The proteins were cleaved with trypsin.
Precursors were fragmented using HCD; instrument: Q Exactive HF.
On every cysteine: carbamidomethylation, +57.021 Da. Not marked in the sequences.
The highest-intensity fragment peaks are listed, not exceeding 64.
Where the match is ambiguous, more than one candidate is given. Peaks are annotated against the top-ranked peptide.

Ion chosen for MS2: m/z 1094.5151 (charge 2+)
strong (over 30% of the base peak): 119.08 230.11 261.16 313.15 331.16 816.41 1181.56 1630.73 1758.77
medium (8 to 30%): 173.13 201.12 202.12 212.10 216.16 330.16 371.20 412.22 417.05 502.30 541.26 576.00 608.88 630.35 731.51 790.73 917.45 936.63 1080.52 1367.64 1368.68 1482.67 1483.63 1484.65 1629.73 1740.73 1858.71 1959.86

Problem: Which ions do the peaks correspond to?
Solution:
y2 261.16
y4 502.30
y5 630.35
y7 816.41
y8 917.45
y9 1080.52
y10 1181.56
y11 1367.64
y12 1482.67
y13 1629.73
y14 1758.77
b2 230.11
b3 331.16
y3-H2O 371.20
b2-H2O 212.10
b3-H2O 313.15
b4-H2O 412.22
b5-H2O 541.26
a2 202.12
int. TV-CO 173.13
int. TV 201.12
int. TVE 330.16
y13+i 1630.73

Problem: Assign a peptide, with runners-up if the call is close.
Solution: TQTVEFDWTYTGEQLQNK
Probability correct: 99%

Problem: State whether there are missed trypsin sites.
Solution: Zero.

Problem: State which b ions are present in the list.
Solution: b2 and b3.

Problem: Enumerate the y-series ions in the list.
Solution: y2, y4, y5, y7, y8, y9, y10, y11, y12, y13 and y14.

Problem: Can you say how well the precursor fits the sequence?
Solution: theoretical_mz=1094.5133; error=+1.7 ppm.